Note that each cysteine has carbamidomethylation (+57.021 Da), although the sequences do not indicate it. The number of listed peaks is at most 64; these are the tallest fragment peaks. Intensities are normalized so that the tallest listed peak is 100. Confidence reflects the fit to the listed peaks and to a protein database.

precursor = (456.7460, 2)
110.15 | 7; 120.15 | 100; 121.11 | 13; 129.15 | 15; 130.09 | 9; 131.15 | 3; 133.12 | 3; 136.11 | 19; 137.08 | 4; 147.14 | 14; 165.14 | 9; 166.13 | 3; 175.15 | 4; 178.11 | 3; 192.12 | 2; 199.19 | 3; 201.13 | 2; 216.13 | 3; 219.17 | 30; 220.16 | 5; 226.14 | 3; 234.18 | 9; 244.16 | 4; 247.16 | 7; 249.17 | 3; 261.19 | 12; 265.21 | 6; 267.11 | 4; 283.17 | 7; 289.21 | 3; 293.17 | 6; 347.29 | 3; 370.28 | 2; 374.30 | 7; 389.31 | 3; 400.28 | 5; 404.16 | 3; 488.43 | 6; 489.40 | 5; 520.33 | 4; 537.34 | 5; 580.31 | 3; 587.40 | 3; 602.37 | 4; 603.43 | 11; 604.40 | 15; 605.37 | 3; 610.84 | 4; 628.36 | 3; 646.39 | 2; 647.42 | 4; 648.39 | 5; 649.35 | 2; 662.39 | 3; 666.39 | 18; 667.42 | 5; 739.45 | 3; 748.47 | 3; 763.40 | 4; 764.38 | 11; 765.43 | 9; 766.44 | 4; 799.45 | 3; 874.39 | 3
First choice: FVEYLNK
Conf.: 99%
Share of listed intensity explained: 32%; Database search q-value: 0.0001; Protein: RNA-binding protein (Nmar_1382, A9A2N9); Precursor neutral mass: 911.477 Da; Residues the ladder does not order: none
Assigned peaks:
ion	m/z
a2	219.17
imm. Y	136.11
y5	666.39
y1-H2O	129.15
y1	147.14
y2	261.19
y6	765.43
y3	374.30
b2	247.16
y5-H2O	648.39
y4	537.34
y5 M+1	667.42
y4-NH3	520.33
b6	766.44
y2-NH3	244.16

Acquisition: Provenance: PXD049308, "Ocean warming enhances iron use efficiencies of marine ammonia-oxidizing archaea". Sample source (organism): Nitrosopumilus maritimus SCM1. Sample details: strain: SCM1; material: whole cells; medium: trace metal clean medium with 1 mM ammonia. The peptides come from proteins digested with trypsin. Analysis was carried out on Orbitrap Fusion. Fragment masses are of low resolution, good to about 0.5 m/z.